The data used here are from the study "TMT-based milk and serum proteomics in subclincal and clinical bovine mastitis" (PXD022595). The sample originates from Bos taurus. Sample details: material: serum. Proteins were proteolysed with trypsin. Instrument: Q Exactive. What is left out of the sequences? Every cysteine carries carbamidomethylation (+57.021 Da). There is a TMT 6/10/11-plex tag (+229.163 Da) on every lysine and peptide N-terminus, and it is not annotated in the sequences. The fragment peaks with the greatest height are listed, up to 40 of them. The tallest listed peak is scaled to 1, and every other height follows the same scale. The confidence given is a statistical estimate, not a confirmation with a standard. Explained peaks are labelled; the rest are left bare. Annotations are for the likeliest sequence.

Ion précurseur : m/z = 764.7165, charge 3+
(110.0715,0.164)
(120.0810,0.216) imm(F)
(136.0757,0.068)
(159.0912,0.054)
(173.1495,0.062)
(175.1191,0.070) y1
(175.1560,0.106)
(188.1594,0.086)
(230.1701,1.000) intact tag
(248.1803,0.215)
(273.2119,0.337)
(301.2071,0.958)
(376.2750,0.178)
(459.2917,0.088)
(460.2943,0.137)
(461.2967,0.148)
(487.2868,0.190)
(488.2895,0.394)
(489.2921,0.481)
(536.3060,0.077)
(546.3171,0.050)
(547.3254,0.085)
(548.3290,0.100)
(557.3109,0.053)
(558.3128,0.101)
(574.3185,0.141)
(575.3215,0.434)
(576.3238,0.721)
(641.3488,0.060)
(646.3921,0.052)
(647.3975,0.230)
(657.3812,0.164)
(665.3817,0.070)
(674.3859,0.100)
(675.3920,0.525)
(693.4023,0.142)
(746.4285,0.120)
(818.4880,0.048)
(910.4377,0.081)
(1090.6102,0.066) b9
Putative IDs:
#1 IQTVSFAGGPM(+15.99)PQNSPMER (very low)
#2 IQTVSFAGGPMPQNSPM(+15.99)ER (very low)
Positional isomers that this scan does not fully resolve.